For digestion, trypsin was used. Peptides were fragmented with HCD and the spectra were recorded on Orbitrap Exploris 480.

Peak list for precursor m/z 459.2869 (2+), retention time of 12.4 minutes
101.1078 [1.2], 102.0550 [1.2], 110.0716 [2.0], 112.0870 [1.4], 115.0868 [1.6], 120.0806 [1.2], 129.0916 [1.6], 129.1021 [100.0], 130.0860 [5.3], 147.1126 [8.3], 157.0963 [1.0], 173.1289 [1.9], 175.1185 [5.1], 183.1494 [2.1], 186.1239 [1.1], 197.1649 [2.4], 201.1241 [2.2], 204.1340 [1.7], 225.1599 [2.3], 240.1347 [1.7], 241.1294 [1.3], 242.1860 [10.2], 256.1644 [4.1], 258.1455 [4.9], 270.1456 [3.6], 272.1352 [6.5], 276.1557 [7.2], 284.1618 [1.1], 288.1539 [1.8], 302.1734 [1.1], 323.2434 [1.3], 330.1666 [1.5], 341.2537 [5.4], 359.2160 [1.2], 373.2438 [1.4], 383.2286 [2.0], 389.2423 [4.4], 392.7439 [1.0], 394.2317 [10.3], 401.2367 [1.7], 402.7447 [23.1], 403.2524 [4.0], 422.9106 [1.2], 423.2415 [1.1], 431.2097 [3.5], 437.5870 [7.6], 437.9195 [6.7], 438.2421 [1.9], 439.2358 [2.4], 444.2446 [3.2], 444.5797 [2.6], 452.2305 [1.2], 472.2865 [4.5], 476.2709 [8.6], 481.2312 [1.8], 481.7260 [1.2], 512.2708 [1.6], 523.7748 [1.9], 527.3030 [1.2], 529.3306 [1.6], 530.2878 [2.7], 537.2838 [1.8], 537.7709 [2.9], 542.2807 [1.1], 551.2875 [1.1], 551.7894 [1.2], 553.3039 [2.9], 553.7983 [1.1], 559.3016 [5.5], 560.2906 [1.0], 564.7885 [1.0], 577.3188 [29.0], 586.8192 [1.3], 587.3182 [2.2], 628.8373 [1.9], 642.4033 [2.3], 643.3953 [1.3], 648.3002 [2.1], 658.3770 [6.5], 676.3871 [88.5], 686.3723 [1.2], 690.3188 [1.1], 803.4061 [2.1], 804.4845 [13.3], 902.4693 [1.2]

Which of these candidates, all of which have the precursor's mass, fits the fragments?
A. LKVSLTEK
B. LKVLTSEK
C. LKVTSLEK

C

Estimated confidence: high, 99%
Fragment ions: 101.1078 K immonium | 102.0550 E immonium | 129.1021 y1-H2O | 130.0860 y1-NH3 | 147.1126 y1 | 173.1289 int(VT-CO) | 201.1241 int(VT) | 225.1599 b2-NH3 | 242.1860 b2 | 256.1644 b5-H2O 2+ | 258.1455 y2-H2O | 270.1456 int(VTS-H2O) | 276.1557 y2 | 284.1618 int(TSL-H2O) | 288.1539 int(VTS) | 302.1734 int(TSL) | 323.2434 b3-H2O | 330.1666 int(SLE) | 341.2537 b3 | 389.2423 y3 | 394.2317 y7-NH3 2+ | 401.2367 int(VTSL) | 402.7447 y7 2+ | 476.2709 y4 | 529.3306 b5 | 560.2906 y5-NH3 | 577.3188 y5 | 658.3770 y6-H2O | 676.3871 y6 | 804.4845 y7